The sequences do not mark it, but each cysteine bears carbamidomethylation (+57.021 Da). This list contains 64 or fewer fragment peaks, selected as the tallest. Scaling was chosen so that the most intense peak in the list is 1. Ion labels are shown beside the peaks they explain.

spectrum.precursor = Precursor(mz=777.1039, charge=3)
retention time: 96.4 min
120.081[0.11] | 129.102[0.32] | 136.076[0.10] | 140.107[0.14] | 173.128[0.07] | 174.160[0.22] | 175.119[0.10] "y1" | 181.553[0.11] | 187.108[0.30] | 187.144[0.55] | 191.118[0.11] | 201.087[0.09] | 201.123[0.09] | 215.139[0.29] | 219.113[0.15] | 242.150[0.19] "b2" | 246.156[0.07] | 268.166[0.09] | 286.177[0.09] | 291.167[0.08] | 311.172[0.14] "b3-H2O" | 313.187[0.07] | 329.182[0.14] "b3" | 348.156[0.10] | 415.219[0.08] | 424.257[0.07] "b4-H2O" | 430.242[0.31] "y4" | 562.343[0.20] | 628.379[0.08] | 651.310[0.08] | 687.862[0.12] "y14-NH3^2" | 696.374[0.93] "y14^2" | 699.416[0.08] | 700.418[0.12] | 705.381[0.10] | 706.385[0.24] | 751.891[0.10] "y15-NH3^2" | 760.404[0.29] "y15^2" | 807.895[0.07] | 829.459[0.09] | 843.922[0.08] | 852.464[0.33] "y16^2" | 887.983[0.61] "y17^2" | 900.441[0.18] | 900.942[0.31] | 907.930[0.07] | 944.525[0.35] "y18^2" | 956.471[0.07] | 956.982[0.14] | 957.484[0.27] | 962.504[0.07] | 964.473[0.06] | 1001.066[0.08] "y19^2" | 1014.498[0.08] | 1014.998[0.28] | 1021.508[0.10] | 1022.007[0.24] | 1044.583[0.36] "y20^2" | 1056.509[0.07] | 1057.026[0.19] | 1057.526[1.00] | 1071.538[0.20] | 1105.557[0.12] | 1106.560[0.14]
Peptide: LQSLLAK(+56.03)QPPTAAGRPVDASPR (40%)
Precursor neutral mass: 2328.290 Da

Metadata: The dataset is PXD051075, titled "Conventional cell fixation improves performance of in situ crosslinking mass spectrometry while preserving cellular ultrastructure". Species in the dataset: Escherichia coli and Homo sapiens. Sample details: strain: A549; material: cells; treatment: no fixation; dose: 1 mM labeling reagent; time: 30 min labeling; medium: Ham's F-12K with 10% FBS. Protein cleavage by trypsin. The instrument in this experiment was Orbitrap Eclipse; ions were fragmented by HCD.